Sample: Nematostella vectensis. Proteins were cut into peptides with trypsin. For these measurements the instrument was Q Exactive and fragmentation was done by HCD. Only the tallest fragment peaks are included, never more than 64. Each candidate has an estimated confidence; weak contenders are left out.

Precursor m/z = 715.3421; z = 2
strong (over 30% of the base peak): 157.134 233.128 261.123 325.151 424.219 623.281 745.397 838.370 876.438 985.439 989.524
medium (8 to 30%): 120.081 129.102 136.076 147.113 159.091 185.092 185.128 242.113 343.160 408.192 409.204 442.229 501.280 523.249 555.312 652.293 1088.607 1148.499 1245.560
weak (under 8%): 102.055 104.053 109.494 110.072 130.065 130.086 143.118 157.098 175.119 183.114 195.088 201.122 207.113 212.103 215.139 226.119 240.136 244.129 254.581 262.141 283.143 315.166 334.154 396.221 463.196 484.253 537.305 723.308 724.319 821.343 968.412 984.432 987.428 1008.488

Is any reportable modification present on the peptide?
No, there is none to report.

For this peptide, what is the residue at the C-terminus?
Lysine (K).

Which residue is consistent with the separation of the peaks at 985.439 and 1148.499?
Gap of 163.060 observed, consistent with residue mass 163.063 for tyrosine (Y).

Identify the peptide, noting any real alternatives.
AIPYFWENFDK
Match probability: 99%

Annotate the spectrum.
102.055 imm. E, 120.081 imm. F, 129.102 y1-H2O, 130.086 y1-NH3, 136.076 imm. Y, 147.113 y1, 157.134 a2, 159.091 imm. W, 185.128 b2, 244.129 y2-H2O, 262.141 y2, 408.192 int(PYF), 409.204 y3, 463.196 int(FWE), 523.249 y4, 623.281 y9^2, 652.293 y5, 723.308 int(PYFWE), 821.343 y6-NH3, 838.370 y6, 968.412 y7-NH3, 985.439 y7, 1148.499 y8, 1245.560 y9

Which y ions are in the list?
y1, y2, y3, y4, y5, y6, y7, y8 and y9.